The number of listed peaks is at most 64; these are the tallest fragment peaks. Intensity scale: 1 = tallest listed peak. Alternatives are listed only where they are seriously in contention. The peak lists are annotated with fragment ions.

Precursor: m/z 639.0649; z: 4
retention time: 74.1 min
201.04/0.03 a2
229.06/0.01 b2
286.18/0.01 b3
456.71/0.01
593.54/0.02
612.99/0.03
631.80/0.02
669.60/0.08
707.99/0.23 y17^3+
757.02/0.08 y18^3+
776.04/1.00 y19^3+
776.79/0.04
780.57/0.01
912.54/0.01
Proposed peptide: DIGFDLDYDYIRPYIHPDGIR - 0.90
Elemental formula: C118H169N29O35
Calculated monoisotopic mass: 2552.2336 Da
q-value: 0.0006
Measured neutral mass: 2552.230 Da

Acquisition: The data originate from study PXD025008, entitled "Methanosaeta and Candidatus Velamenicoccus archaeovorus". Digestion enzyme: trypsin. Setup: LTQ Orbitrap Velos, CID. Fragment tolerance: 0.5 m/z.